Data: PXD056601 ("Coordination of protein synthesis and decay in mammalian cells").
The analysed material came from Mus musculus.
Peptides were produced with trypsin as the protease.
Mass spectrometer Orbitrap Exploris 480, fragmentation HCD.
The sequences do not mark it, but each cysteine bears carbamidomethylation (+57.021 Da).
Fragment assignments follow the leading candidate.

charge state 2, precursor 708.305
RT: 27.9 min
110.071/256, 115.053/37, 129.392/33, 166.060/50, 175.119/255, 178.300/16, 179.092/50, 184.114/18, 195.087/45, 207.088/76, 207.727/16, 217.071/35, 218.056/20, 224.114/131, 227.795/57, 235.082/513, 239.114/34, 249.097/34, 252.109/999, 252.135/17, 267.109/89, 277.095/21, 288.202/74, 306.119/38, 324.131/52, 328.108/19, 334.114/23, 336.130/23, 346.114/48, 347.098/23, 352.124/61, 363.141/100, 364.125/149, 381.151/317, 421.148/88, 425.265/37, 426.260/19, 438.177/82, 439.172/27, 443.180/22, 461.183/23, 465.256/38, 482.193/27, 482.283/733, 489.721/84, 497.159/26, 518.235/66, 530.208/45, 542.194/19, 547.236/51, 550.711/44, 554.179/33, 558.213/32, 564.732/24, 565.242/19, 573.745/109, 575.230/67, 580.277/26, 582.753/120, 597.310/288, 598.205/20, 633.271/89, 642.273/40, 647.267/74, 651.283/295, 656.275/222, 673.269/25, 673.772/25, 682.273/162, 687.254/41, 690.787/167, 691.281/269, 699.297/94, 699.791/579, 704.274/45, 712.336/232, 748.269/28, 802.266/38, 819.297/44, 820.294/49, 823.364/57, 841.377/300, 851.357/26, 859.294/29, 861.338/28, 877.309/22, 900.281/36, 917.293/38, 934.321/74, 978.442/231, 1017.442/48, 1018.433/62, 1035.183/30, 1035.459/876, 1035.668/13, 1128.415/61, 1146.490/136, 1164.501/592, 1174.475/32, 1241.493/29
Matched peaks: 110.07 [imm(H)], 175.12 [y1], 195.09 [int. GH], 224.11 [a2], 235.08 [b2-NH3], 239.11 [int. HE-CO], 249.10 [int. HE-H2O], 252.11 [b2], 267.11 [int. HE], 288.20 [y2], 306.12 [int. HEG-H2O], 324.13 [int. HEG], 363.14 [b3-H2O], 364.13 [b3-NH3], 381.15 [b3], 421.15 [b4-NH3], 425.27 [y3], 438.18 [b4], 465.26 [y4-NH3], 482.28 [y4], 489.72 [y8 2+], 497.16 [int. HEDD], 518.24 [y9 2+], 547.24 [a5], 573.75 [y10-H2O 2+], 575.23 [b5], 580.28 [y5-NH3], 582.75 [y10 2+], 597.31 [y5], 642.27 [y11-H2O 2+], 651.28 [y11 2+], 687.25 [b6-NH3], 699.30 [p-H2O 2+], 699.79 [p-NH3 2+], 704.27 [b6], 712.34 [y6], 802.27 [b7-NH3], 819.30 [b7], 823.36 [y7-H2O], 841.38 [y7], 917.29 [b8-NH3], 934.32 [b8], 978.44 [y8], 1017.44 [y9-H2O], 1018.43 [y9-NH3], 1035.46 [y9], 1128.42 [b10], 1146.49 [y10-H2O], 1164.50 [y10], 1241.49 [b11]
Match: NHEGHEDDGHIR, 0.99
Formula: C56H82N22O22
Matched intensity: 79%
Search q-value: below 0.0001
Neutral mass: 1414.595 Da
Order not shown by the fragments: none